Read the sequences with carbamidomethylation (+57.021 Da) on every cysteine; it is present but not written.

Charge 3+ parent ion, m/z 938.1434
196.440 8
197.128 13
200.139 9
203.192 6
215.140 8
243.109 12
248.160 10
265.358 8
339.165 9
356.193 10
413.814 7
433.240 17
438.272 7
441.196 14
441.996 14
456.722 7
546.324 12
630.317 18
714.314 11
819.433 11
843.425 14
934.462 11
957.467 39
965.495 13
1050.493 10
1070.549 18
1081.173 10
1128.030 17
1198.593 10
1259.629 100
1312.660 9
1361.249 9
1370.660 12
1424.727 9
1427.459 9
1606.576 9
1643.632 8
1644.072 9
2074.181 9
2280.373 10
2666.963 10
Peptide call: VPLQEFENLQNLQPLDDCLIGQTK
Match probability: 99%
Molecular formula: C123H198N32O41S; Precursor error: -1.0 ppm; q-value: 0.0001; Protein: Protein tyrosine phosphatase non-receptor type 13 (PTPN13, A0A671VDI0); Protein positions: 2269-2292; Measured neutral mass: 2811.408 Da
Fragment annotation:
- b2, 197.128
- int QN, 243.109
- y2, 248.160
- int NLQ, 356.193
- y4, 433.240
- b4, 438.272
- int PLDD, 441.196
- y5, 546.324
- y11++, 630.317
- int PLDDCL, 714.314
- y7, 819.433
- b7, 843.425
- y8, 934.462
- b8, 957.467
- b9, 1070.549
- y11, 1259.629
- b11, 1312.660
- y12-NH3, 1370.660

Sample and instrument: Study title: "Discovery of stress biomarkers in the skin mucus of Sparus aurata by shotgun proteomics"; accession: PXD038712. The sample was taken from Sparus aurata. Conditions of this sample: material: skin mucus; treatment: hypoxia. Digested with trypsin. Spectra from Q Exactive.